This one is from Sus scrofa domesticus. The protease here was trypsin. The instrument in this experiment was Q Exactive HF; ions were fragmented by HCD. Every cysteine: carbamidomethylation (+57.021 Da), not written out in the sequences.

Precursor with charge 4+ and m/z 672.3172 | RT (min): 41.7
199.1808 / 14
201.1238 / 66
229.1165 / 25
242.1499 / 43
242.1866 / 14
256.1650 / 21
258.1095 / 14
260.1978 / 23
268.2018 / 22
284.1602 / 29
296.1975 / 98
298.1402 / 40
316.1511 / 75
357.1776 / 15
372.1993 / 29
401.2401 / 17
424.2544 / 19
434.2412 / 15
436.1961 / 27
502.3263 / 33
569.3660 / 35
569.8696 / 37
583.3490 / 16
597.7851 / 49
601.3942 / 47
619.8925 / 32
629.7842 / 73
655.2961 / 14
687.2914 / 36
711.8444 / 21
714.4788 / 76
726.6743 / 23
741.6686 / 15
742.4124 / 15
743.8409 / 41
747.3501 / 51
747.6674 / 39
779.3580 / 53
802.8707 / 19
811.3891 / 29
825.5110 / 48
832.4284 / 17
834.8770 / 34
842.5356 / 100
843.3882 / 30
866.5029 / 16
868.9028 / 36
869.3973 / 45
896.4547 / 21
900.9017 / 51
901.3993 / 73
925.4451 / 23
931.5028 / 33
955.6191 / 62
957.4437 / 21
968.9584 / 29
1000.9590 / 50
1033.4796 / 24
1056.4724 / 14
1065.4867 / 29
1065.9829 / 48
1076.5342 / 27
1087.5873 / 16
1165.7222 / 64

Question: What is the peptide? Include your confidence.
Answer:
1. LSDLQESLDQALDHVRDAEDM(+15.99)NR (firm)

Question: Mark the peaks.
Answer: 201.1238 = b2 | 298.1402 = b3-18 | 316.1511 = b3 | 357.1776 = DLQ internal | 372.1993 = y3-64 | 436.1961 = y3 | 597.7851 = y10-64(2+) | 629.7842 = y10(2+) | 655.2961 = y11-64(2+) | 687.2914 = y11(2+) | 711.8444 = y12-64(2+) | 743.8409 = y12(2+) | 779.3580 = y13(2+) | 811.3891 = y14-64(2+) | 834.8770 = y14-17(2+) | 843.3882 = y14(2+) | 868.9028 = y15-64(2+) | 869.3973 = y15-64(2+) 13C | 900.9017 = y15(2+) | 901.3993 = y15(2+) 13C | 925.4451 = y16-64(2+) | 957.4437 = y16(2+) | 968.9584 = y17-64(2+) | 1000.9590 = y17(2+) | 1033.4796 = y18-64(2+) | 1056.4724 = y18-18(2+) | 1065.4867 = y18(2+) | 1065.9829 = y18(2+) 13C

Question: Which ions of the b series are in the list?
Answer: b2 and b3.

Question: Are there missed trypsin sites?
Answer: 1 altogether: after R16.

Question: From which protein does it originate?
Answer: Laminin subunit alpha-4 (A0A4X1V4N3), residues 485 to 507 (not unique: other genes encoding it, 24).